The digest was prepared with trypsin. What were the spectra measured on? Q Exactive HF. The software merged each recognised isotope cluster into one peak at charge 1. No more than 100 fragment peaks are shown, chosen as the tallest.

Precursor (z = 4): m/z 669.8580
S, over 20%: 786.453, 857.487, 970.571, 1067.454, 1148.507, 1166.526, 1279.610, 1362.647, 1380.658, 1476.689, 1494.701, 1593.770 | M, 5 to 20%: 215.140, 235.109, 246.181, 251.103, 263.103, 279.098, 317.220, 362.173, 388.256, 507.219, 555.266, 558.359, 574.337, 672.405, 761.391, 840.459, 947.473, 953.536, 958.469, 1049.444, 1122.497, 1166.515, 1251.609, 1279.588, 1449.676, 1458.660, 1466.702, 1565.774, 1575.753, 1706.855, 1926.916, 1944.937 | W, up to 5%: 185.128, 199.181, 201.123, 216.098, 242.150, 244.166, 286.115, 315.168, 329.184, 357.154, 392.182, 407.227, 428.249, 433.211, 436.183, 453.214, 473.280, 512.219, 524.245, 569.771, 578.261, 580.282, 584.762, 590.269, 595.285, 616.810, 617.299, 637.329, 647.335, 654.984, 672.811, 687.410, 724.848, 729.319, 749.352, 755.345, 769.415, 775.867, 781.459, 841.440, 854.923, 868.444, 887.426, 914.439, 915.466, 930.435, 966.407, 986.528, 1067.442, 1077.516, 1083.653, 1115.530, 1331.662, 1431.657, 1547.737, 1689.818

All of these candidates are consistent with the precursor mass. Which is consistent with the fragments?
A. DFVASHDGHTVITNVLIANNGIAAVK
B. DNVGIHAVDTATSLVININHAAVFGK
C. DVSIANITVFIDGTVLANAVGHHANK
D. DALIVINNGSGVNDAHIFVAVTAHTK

A (DFVASHDGHTVITNVLIANNGIAAVK).

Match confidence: firm, 99%
Peak labels:
int(IA)	185.128
int(TV)	201.123
int(IT)	215.140
int(TN)	216.098
a2	235.109
int(GIA)	242.150
y2	246.181
b2	263.103
int(NNG)	286.115
int(TNV)	315.168
y3	317.220
int(ITN)	329.184
int(ANNG)	357.154
b3	362.173
y4	388.256
int(VITN)	428.249
b4	433.211
y6	558.359
y7	672.405
y8-NH3	769.415
y8	786.453
y9-NH3	840.459
y9	857.487
y10-NH3	953.536
b9	966.407
y10	970.571
b10-H2O	1049.444
b10	1067.454
y11	1083.653
b11-H2O	1148.507
b11	1166.526
a12	1251.609
b12	1279.610
b13-H2O	1362.647
b13	1380.658
a14	1466.702
b14-H2O	1476.689
b14	1494.701
a15	1565.774
b15-H2O	1575.753
b15	1593.770
b16-NH3	1689.818
b16	1706.855